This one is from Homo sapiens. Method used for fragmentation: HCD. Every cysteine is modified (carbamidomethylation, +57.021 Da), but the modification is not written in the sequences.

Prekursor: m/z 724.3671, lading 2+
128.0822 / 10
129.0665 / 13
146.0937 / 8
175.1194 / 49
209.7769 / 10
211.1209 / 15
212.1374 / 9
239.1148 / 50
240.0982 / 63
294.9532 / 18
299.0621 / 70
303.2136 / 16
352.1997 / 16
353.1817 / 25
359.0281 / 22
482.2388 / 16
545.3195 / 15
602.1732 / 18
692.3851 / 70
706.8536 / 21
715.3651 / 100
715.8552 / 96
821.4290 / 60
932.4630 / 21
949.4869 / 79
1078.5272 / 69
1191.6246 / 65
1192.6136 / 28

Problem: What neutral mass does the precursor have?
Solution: 1446.720 Da [(m/z − 1.00728) × 2].

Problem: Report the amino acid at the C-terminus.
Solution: That is arginine (R).

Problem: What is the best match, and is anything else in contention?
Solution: QQLEQEFNQKR (confidence 0.99)

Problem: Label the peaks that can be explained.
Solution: precursor-H2O++ 715.3651, precursor-NH3++ 715.8552, y7 949.4869, y5 692.3851, y8 1078.5272, y9 1191.6246, b2-NH3 240.0982, y6 821.4290, b2-H2O 239.1148, y1 175.1194, b3-NH3 353.1817, y7-NH3 932.4630, b3-H2O 352.1997, y2 303.2136, y4 545.3195

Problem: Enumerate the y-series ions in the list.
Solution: y1, y2, y4, y5, y6, y7, y8 and y9.